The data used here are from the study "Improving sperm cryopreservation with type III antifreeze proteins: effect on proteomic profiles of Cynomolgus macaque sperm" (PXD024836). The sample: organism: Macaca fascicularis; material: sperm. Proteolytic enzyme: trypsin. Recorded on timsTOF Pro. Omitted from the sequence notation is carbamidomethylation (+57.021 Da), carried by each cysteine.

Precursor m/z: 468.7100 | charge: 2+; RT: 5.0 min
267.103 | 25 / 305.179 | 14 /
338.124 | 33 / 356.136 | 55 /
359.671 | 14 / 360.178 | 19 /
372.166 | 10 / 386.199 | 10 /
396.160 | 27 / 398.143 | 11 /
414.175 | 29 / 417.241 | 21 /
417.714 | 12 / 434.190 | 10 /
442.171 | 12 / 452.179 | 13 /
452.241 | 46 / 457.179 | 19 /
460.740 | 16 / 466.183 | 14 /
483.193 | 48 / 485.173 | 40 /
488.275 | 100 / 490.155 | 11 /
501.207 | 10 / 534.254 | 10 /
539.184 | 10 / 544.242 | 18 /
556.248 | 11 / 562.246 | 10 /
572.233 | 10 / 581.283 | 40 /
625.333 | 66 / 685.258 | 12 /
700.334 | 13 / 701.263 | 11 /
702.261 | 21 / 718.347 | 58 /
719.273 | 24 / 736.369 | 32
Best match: SMHEFSAK
Assignment confidence: 99%
Runners-up: none close
Mods: none; Molecular formula: C40H61N11O13S; Calculated mass: 935.4171 Da; Error: -12.4 ppm; Matched intensity: 46%; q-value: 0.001
Ion assignments:
305.179,y3
338.124,b3-H2O
356.136,b3
359.671,y6^2
396.160,HEF-H2O internal
398.143,MHE internal
414.175,HEF internal
452.241,y4
457.179,a4
485.173,b4
501.207,HEFS internal
581.283,y5
700.334,y6-H2O
701.263,b6-H2O
718.347,y6
719.273,b6